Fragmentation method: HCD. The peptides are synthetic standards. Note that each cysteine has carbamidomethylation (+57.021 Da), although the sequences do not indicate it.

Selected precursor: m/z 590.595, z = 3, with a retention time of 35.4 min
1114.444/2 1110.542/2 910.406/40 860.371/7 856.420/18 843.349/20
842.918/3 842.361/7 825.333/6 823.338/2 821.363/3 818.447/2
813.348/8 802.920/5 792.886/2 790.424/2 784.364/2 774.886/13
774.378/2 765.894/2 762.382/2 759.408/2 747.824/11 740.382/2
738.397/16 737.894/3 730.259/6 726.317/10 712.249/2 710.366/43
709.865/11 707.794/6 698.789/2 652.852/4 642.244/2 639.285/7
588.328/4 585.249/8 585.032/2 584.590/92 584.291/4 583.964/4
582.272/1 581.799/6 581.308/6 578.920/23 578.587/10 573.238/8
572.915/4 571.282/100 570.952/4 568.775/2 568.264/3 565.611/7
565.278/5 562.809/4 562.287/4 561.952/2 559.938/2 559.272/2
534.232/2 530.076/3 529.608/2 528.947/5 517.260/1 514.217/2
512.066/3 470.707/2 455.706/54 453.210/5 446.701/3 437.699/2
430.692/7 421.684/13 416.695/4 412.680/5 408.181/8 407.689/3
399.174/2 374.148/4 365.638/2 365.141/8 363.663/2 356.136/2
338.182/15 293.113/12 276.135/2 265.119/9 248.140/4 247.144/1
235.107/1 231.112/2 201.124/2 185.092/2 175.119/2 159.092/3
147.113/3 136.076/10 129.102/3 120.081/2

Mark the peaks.
175.119 [y1+], 338.182 [y2+], 453.210 [y3+], 639.285 [y4+], 726.317 [y5+], 363.663 [y5++], 813.348 [y6+], 910.406 [y7+], 455.706 [y7++], 747.824 [y12++], 821.363 [y13++], 276.135 [b2+], 374.148 [b6++], 860.371 [b7+], 430.692 [b7++], 446.701 [y7-H2O++], 642.244 [b5-H2O+], 730.259 [b6-NH3+], 365.141 [b6-H2O++], 365.638 [b6-NH3++], 842.361 [b7-H2O+], 843.349 [b7-NH3+], 421.684 [b7-H2O++], 470.707 [b8-NH3++], 514.217 [b9-NH3++], 707.794 [b12-H2O++], 248.140 [a2+], 584.590 [p-H2O+++], 185.092 [int. PS], 201.124 [int. SL], 235.107 [int. FS], 120.081 [immonium F], 136.076 [immonium Y], 159.092 [immonium W]

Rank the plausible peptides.
* QFSCHSLPSSWDYR (99%)

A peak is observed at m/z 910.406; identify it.
That's y7+ at m/z 910.406, in other words the last 7 residues (PSSWDYR), charge 1+.